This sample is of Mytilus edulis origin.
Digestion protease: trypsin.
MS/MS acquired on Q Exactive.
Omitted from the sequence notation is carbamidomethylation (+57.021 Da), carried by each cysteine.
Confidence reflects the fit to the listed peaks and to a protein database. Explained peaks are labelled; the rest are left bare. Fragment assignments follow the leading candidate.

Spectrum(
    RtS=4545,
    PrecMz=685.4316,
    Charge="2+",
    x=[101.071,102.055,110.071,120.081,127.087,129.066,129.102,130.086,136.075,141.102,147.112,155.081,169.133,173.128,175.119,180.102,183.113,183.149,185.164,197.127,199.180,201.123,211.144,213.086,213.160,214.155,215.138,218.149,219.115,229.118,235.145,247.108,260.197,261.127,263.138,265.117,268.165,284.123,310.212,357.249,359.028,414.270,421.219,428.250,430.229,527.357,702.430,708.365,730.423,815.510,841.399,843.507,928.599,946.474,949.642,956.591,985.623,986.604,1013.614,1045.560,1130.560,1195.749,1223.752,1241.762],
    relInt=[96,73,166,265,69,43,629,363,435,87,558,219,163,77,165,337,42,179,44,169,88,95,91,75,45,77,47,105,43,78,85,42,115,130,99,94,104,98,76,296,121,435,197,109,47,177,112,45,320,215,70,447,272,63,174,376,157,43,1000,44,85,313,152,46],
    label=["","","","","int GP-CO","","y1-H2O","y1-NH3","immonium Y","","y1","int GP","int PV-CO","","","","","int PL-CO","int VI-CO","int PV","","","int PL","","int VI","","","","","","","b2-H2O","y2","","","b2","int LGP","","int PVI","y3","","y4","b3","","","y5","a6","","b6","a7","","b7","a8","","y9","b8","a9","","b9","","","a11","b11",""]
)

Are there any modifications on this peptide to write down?
None.

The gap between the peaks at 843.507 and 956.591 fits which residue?
The residue mass of leucine or isoleucine (L/I) is 113.084, which matches the gap of 113.084.

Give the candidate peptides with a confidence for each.
YTRPVIILGPLK
Posterior probability: 99%